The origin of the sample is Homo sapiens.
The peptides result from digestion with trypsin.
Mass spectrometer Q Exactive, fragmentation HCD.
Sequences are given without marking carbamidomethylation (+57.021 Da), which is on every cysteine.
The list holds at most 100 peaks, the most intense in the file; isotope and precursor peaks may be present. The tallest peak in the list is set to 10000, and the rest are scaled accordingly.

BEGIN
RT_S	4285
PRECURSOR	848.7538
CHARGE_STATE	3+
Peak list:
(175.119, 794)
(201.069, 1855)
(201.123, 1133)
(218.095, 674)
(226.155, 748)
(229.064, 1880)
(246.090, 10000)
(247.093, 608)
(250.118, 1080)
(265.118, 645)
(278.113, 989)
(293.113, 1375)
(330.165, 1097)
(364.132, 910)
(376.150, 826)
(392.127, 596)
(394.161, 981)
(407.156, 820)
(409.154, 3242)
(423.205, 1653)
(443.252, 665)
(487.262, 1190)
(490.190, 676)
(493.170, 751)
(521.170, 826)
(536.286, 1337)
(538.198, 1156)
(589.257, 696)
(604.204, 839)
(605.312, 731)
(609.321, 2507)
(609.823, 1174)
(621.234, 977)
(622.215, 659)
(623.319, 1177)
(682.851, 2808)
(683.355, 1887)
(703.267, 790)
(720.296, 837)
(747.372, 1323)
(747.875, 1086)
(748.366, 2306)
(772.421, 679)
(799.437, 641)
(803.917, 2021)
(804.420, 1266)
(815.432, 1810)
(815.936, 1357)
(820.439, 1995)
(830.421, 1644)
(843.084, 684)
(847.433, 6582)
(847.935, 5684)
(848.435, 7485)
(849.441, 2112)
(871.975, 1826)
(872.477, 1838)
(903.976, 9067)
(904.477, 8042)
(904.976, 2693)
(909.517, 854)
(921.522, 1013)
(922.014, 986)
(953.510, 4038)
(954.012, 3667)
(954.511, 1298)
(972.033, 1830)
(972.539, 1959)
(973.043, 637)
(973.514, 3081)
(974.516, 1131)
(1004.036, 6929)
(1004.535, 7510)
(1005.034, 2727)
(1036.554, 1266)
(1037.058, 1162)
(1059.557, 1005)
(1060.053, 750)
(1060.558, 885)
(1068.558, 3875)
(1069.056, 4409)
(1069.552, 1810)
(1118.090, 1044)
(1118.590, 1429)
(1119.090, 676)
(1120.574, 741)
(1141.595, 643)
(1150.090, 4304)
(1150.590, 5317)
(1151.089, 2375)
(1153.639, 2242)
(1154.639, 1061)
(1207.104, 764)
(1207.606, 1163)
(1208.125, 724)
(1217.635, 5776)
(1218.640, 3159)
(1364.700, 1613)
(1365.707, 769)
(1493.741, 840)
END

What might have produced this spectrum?
MNYETVLSLEFPFPKPDM[+15.9949]ITR
Conf.: confident

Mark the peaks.
175.12 y1 +R | 536.29 y4 +M[+15.9949]IT | 748.37 y6 +PD | 973.51 y8 +PK | 487.26 y8++ | 1120.57 y9 +F | 1217.64 y10 +P | 609.32 y10++ | 1364.70 y11 +F | 682.85 y11++ | 1493.74 y12 +E | 747.37 y12++ | 803.92 y13++ +L | 903.98 y15++ +LS | 953.51 y16++ +V | 1004.04 y17++ +T | 1068.56 y18++ +E | 1150.09 y19++ +Y | 1207.10 y20++ +N | 246.09 b2 +MN | 409.15 b3 +Y | 538.20 b4 +E | 909.52 y8-CH4SO | 1153.64 y10-CH4SO | 871.98 y15-CH4SO++ | 972.03 y17-CH4SO++ | 1036.55 y18-CH4SO++ | 1059.56 y18-H2O++ | 1118.09 y19-CH4SO++ | 229.06 b2-NH3 | 392.13 b3-NH3 | 521.17 b4-NH3 | 621.23 b5-H2O | 622.22 b5-NH3 | 720.30 b6-H2O | 218.10 a2 | 843.08 precursor-NH3+++ | 201.12 internal-TV | 226.16 internal-PK | 250.12 internal-NY-CO | 265.12 internal-YE-CO | 278.11 internal-NY | 293.11 internal-YE | 330.17 internal-ETV | 376.15 internal-YET-H2O | 394.16 internal-YET | 407.16 internal-NYE | 443.25 internal-ETVL | 247.09 b2 iso1 | 609.82 y10++ iso1 | 683.36 y11++ iso1 | 747.88 y12++ iso1 | 804.42 y13++ iso1 | 872.48 y15-CH4SO++ iso1 | 904.48 y15++ iso1 | 904.98 y15++ iso2 | 954.01 y16++ iso1 | 954.51 y16++ iso2 | 972.54 y17-CH4SO++ iso1 | 973.04 y17-CH4SO++ iso2 | 974.52 y8 iso1 | 1004.54 y17++ iso1 | 1005.03 y17++ iso2 | 1037.06 y18-CH4SO++ iso1 | 1060.05 y18-H2O++ iso1 | 1060.56 y18-H2O++ iso2 | 1069.06 y18++ iso1 | 1069.55 y18++ iso2 | 1118.59 y19-CH4SO++ iso1 | 1119.09 y19-CH4SO++ iso2 | 1150.59 y19++ iso1 | 1151.09 y19++ iso2 | 1154.64 y10-CH4SO iso1 | 1207.61 y20++ iso1 | 1218.64 y10 iso1 | 1365.71 y11 iso1